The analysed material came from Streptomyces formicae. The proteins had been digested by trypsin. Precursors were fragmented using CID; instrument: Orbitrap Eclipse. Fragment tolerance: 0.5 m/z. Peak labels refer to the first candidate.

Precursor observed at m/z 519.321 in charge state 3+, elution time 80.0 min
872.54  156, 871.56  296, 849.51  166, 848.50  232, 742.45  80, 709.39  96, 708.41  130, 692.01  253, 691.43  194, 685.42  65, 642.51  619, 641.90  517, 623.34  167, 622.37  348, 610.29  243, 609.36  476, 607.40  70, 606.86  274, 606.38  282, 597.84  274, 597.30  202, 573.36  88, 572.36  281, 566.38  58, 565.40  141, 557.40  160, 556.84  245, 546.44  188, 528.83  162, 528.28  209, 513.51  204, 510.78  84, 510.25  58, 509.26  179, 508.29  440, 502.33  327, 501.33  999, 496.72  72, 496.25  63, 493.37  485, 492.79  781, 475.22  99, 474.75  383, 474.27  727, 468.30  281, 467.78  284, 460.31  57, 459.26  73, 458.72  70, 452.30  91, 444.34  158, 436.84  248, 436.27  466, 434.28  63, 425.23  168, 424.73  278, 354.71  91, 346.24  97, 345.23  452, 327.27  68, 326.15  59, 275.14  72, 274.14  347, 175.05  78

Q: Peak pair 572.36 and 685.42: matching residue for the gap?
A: The separation is 113.06, consistent with leucine or isoleucine (L/I) at residue mass 113.08.

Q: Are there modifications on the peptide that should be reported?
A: Yes. To be listed: a TMTpro tag on the N-terminus.

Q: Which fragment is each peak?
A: 175.05: y1, 274.14: y2, 327.27: y3-H2O, 345.23: y3, 436.27: b6²⁺, 444.34: y4, 492.79: b7²⁺, 496.72: y10-H2O²⁺, 501.33: y5, 502.33: y5 M+1, 513.51: p-H2O³⁺, 528.28: b8²⁺ or b3-H2O, 546.44: b3, 556.84: b9²⁺, 572.36: y6, 573.36: y6 M+1, 606.38: b10²⁺, 641.90: b11²⁺, 685.42: y7, 691.43: b12²⁺, 742.45: b5, 871.56: b6, 872.54: b6 M+1

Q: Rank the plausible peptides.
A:
1. [TMTpro]-IGAPVELAGVAVR (99%)

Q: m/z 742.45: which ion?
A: m/z: 742.45 | Ion: b5 | Description: the first 5 residues (IGAPV), charge 1+

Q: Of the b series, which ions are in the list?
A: b3, b5, b6, b7, b9, b10, b11 and b12.

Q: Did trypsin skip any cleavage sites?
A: No site was missed.